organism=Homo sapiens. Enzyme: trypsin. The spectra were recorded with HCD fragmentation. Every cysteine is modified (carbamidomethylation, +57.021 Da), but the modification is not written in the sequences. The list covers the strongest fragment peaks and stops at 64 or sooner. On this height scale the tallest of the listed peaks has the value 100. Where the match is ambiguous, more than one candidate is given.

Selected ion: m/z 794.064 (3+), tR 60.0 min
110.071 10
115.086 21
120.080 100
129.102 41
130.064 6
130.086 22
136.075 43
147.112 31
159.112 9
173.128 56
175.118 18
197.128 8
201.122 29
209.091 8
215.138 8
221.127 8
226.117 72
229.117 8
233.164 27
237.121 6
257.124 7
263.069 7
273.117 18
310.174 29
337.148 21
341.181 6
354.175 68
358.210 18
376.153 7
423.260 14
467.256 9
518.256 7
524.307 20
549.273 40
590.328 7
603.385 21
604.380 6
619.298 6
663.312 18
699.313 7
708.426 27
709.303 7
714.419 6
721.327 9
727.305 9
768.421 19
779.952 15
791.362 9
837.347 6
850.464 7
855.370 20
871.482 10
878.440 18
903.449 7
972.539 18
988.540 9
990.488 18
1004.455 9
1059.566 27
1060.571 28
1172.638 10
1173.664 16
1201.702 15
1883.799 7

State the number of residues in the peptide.
Residues: 20.

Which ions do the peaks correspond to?
y1 +K 147.112, y2 +Y 310.174, y3 +L 423.260, y4 +T 524.307, y6 +AL 708.426, y7 +Y 871.482, y8 +T 972.539, y9 +S 1059.566, y10 +L 1172.638, b6 727.305, b7 +Q 855.370, y1-H2O 129.102, y1-NH3 130.086, b6-CH4SO 663.312, b6-H2O 709.303, b7-H2O 837.347, a2 233.164, a6 699.313, int. QPQ 354.175, int. LM(ox)D 376.153, int. PQQL 467.256, imm F 120.080, imm Y 136.075, y9 isotope 1060.571

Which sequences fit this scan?
FLM(ox)DGFQPQQLSTYALTLYK
Est. probability: 0.99